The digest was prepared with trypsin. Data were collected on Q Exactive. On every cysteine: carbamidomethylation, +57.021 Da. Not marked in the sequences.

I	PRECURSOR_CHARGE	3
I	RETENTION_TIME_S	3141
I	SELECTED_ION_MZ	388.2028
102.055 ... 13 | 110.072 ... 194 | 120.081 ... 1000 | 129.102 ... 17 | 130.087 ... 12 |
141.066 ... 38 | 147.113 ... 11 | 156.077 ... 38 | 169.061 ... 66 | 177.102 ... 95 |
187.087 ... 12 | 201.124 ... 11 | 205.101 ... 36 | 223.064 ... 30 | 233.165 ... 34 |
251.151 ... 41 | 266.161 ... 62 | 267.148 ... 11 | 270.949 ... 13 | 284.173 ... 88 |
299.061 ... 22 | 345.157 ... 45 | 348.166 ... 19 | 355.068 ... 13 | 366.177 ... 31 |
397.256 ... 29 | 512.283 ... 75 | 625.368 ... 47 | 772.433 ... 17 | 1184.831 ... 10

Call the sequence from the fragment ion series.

The precursor m/z of 388.2028 at charge 3+ translates to a neutral mass of 1161.587 Da.

y ladder (C-terminus first), start = water + proton (19.018):
y1 147.113: +128.095 = K
y2 284.173: +137.060 = H
y3 397.256: +113.083 = L/I
y4 512.283: +115.027 = D
y5 625.368: +113.085 = L/I
y6 772.433: +147.065 = F
MH+ exceeds the last y ion by 390.16, corresponding to a gap (residues unknown)

These singly charged ions give only part of the sequence: [gap 390.16]FLDLHK. L stands for leucine or isoleucine, which have the same mass.

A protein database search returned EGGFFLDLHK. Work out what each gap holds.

390.16 = EGGF (calculated 390.154)
Peptide mass: 1161.582 Da (calculated).

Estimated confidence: 0.99
Peak assignments:
147.113 y1
284.173 y2
397.256 y3
512.283 y4
625.368 y5
772.433 y6
129.102 y1-H2O
130.087 y1-NH3
266.161 y2-H2O
267.148 y2-NH3
169.061 b2-H2O
102.055 a1
251.151 LH internal
366.177 DLH internal
110.072 Imm-H
120.081 Imm-F